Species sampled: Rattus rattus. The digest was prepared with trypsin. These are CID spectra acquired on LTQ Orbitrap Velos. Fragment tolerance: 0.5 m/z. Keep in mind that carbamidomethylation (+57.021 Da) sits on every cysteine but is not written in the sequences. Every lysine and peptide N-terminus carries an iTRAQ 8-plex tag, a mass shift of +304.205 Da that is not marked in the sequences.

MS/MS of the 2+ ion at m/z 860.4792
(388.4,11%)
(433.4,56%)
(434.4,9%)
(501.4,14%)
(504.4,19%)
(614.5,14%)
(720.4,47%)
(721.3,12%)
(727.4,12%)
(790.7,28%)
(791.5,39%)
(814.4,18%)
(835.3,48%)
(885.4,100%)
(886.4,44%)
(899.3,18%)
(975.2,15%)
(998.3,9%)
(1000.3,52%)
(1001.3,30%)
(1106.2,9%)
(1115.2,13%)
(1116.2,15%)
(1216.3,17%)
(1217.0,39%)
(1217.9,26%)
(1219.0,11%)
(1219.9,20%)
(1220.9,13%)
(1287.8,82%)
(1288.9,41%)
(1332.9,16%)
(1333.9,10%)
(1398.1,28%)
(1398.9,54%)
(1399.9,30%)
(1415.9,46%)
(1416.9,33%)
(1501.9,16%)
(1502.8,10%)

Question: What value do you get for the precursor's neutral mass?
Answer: 1718.944 Da; that is (m/z − 1.00728) times 2.

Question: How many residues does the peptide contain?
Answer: Residue count: 13.

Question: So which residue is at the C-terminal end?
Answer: Arginine (R)

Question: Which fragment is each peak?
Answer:
388.4 y3+
501.4 y4+
614.5 y5+
727.4 y6+
814.4 y7+
885.4 y8+
1000.3 y9+
1217.0 y11+
1287.8 y12+
433.4 b1+
504.4 b2+
720.4 b4+
835.3 b5+
1219.9 b9+
1332.9 b10+
434.4 b1+ isotope
721.3 b4+ isotope
886.4 y8+ isotope
1001.3 y9+ isotope
1217.9 y11+ isotope
1220.9 b9+ isotope
1288.9 y12+ isotope
1333.9 b10+ isotope

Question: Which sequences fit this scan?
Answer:
* QATDDASLLIVNR	almost certain